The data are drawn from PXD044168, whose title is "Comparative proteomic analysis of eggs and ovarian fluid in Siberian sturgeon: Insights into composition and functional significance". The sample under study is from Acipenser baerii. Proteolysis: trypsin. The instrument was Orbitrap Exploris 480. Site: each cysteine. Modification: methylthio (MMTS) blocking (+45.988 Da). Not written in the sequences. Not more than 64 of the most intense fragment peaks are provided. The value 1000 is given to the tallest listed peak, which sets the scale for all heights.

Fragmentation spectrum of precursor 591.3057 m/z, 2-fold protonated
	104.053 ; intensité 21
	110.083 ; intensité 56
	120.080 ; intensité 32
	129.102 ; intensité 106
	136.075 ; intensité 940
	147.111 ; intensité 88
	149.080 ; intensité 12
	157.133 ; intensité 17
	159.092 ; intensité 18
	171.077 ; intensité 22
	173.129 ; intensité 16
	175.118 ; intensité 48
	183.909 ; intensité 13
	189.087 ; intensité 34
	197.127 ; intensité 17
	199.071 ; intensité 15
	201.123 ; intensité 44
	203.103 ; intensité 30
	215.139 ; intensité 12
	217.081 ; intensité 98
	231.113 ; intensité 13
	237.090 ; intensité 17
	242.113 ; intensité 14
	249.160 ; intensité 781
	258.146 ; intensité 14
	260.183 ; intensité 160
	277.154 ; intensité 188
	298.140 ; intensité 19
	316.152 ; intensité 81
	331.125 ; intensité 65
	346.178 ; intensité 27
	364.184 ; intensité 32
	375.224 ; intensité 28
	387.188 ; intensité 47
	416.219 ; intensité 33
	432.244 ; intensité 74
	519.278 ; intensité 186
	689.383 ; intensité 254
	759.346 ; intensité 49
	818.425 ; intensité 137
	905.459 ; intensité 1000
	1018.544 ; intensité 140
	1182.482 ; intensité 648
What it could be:
1. YLSEVASGDLK (high)
PTMs: none
Precursor mass error: -0.6 ppm
Matched intensity: 78%
Cleavages seen: 8 of 10
Precursor neutral mass: 1180.597 Da
Order not shown by the fragments: V5-A6, D9-L10
What each peak is:
y1-H2O+: 129.10
imm. Y: 136.08
y1+: 147.11
internal LS-CO: 173.13
internal SE-CO: 189.09
internal SE-H2O: 199.07
internal LS: 201.12
internal SE: 217.08
a2+: 249.16
internal VAS: 258.15
b2+: 277.15
internal SEV-H2O: 298.14
internal SEV: 316.15
internal ASGD: 331.13
b3-H2O+: 346.18
b3+: 364.18
y3+: 375.22
internal SEVA: 387.19
y4+: 432.24
y5+: 519.28
y7+: 689.38
y8+: 818.43
y9+: 905.46
y10+: 1018.54